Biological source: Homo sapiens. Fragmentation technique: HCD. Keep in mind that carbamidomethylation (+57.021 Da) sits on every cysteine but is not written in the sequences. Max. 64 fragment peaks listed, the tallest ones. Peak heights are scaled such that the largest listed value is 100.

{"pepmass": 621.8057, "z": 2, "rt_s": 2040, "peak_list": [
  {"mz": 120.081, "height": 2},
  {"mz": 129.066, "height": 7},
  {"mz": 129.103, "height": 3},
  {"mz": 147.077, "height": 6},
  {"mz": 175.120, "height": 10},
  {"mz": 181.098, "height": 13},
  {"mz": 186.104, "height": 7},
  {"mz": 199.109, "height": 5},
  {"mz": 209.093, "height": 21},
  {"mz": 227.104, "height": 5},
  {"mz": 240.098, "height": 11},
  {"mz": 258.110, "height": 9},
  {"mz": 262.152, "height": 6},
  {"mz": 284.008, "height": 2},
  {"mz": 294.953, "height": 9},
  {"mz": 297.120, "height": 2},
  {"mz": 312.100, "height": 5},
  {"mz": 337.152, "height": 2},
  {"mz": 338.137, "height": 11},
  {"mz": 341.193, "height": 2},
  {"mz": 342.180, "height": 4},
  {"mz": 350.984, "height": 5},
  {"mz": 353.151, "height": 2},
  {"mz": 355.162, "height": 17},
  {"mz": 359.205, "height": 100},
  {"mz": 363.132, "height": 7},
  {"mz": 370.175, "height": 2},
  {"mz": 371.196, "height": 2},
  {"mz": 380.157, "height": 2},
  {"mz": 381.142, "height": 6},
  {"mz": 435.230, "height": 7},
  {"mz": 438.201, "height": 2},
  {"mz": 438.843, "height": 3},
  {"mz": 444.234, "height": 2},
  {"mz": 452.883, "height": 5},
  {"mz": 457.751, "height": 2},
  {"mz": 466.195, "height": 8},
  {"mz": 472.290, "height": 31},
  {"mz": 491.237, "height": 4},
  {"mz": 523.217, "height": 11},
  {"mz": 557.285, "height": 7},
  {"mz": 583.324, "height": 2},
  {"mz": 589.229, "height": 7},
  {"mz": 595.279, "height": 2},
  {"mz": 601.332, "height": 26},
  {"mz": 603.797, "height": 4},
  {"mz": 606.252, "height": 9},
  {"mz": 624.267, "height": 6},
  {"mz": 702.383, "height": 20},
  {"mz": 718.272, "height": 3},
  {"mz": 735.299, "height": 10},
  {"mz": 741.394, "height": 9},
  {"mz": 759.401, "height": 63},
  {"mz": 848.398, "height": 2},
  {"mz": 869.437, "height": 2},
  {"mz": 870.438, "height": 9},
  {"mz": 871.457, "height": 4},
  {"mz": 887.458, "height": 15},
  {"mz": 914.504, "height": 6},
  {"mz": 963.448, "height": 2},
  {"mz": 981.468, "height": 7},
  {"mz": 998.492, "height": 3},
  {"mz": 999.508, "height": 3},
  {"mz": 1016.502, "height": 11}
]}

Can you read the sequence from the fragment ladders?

The precursor ion (m/z 621.8057, charge 2+) has a neutral mass of 1241.597 Da.

The y ions, taken from the C-terminus, build up from water plus a proton (19.018):
y1 175.120: +156.102 = R
y2 262.152: +87.032 = S
y3 359.205: +97.053 = P
y4 472.290: +113.085 = L/I
y5 601.332: +129.042 = E
y6 702.383: +101.051 = T
y7 759.401: +57.018 = G
y8 887.458: +128.057 = Q
y9 1016.502: +129.044 = E
Taking the last y ion from MH+ leaves 226.10 = perhaps E + P (order unknown)

b ladder as read from the N-terminus, with a proton (1.007) as the base:
b2 227.104: +226.097 = perhaps E + P (order unknown)
b 981.468: +754.364 = a gap, not read here
Interval from the last b ion to the full peptide (MH+ less H2O): 243.13 = perhaps D + K, or R + S (order unknown)

The steps fix [gap 226.097]EQGTELPSR, where a mass stands for residues that they leave open. L = Leu or Ile.

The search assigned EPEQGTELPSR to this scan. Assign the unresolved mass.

226.097 = EP (calculated 226.095)
The whole peptide comes to 1241.589 Da, against 1241.597 measured.

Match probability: 99%
Fragment assignments:
175.120  y1
262.152  y2
359.205  y3
472.290  y4
601.332  y5
702.383  y6
759.401  y7
887.458  y8
444.234  y8(2+)
1016.502  y9
557.285  y10(2+)
227.104  b2
981.468  b9
341.193  y3-H2O
342.180  y3-NH3
583.324  y5-H2O
741.394  y7-H2O
371.196  y7-H2O(2+)
870.438  y8-NH3
435.230  y8-H2O(2+)
998.492  y9-H2O
209.093  b2-H2O
338.137  b3-H2O
466.195  b4-H2O
523.217  b5-H2O
624.267  b6-H2O
963.448  b9-H2O
199.109  a2
240.098  int EQ-H2O
258.110  int EQ
337.152  int PEQ-H2O
355.162  int PEQ